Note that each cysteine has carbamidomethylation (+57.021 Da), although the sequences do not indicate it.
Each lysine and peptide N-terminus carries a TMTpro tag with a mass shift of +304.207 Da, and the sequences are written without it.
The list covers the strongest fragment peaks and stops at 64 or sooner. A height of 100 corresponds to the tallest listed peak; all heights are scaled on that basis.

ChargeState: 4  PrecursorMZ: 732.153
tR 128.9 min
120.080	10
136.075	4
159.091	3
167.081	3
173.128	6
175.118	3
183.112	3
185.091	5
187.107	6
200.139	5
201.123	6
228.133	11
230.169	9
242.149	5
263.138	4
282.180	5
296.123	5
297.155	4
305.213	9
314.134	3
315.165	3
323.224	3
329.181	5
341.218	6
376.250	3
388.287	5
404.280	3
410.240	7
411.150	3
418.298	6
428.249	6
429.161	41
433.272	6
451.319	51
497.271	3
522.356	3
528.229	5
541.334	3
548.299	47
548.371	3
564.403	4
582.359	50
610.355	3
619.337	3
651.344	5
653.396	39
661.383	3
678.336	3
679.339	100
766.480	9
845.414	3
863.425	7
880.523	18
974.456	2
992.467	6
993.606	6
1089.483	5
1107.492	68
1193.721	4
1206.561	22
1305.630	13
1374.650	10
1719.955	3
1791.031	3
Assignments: int(PS-H2O) 167.08, int(SL-CO) 173.13, int(SL-H2O) 183.11, int(PS) 185.09, int(VS) 187.11, int(QV-CO) 200.14, int(SL) 201.12, int(QV) 228.13, int(LQ) 242.15, int(PSE-H2O) 296.12, int(QVS-H2O) 297.16, whole tag 305.21, int(PSE) 314.13, int(QVS) 315.17, int(SLQ) 329.18, int(LQV) 341.22, int(VSLQ) 428.25, int(PSED) 429.16, b1 433.27, y1 451.32, int(PSEDV) 528.23, b2 548.30, y2 582.36, a3 651.34, y3 653.40, b3 679.34, y4 766.48, b5-H2O 845.41, b5 863.43, y5 880.52, b6-H2O 974.46, b6 992.47, y6 993.61, b7-H2O 1089.48, b7 1107.49, y8 1193.72, b8 1206.56, b9 1305.63, b10-H2O 1374.65
Top candidate: QDMPSEDVVSLQVSLINLAMK (near certain, 99%)
PTMs: only the fixed ones
Share of listed intensity explained: 86%
Bonds covered: 15 of 20
Source protein: Vacuolar protein sorting-associated protein 35 (Vps35, Q9EQH3)
Location: 340-360
Taxon: Mus musculus
Precursor neutral mass: 2924.583 Da
Order not shown by the fragments: P4-S5, S10-V13, S14-L15

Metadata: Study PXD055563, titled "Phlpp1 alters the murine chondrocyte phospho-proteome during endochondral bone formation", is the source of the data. Taxonomy: Mus musculus. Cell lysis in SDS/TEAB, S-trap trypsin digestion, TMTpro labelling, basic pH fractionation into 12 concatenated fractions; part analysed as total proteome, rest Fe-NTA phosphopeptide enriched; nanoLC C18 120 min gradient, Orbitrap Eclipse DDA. Conditions of this sample: material: chondrocytes; extract: total protein (unenriched); fraction: 10. Proteins were subjected to digestion with trypsin.